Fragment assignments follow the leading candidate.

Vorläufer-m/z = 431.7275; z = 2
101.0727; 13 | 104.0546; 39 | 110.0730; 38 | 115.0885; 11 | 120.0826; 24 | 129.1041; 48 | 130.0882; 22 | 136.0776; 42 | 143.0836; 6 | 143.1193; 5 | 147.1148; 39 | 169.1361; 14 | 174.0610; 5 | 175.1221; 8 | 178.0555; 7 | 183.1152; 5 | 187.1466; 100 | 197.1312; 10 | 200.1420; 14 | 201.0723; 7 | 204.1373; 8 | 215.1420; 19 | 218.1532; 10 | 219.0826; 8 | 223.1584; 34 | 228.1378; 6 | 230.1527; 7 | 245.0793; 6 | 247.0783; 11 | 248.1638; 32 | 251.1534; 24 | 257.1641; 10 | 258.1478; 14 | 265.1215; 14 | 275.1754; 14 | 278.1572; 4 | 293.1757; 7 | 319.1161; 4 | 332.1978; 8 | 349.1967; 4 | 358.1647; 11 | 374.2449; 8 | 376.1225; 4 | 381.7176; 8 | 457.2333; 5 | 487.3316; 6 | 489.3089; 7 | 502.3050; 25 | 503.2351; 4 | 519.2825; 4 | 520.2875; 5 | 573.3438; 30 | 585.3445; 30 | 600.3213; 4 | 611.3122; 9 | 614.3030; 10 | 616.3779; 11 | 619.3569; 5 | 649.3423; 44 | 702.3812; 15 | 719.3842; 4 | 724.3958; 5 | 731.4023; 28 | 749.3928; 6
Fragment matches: 101.0727 = Imm-Q, 104.0546 = Imm-M, 129.1041 = y1-H2O, 130.0882 = y1-NH3, 147.1148 = y1, 219.0826 = a2, 247.0783 = b2, 257.1641 = y2-H2O, 258.1478 = y2-NH3, 275.1754 = y2, 358.1647 = int(DEL), 374.2449 = y3, 376.1225 = b3, 457.2333 = int(DELV), 487.3316 = y4, 616.3779 = y5, 731.4023 = y6
Peptide call: MDELVQK
Confidence: confident, 99%
Alternative assignments: none in contention
Formula: C36H63N9O13S; Share of listed intensity explained: 29%; Bond coverage: 6 of 6; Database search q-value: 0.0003; Residues the ladder does not order: none

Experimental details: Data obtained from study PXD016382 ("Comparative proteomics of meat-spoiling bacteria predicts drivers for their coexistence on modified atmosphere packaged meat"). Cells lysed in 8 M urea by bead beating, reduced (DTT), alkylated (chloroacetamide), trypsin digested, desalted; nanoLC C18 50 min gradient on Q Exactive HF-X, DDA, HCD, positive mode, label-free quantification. Conditions of this sample: material: bacterial cells; medium: meat simulation medium; time: exponential growth phase. Digestion of the proteins employed trypsin. Acquired on Q Exactive HF-X with HCD.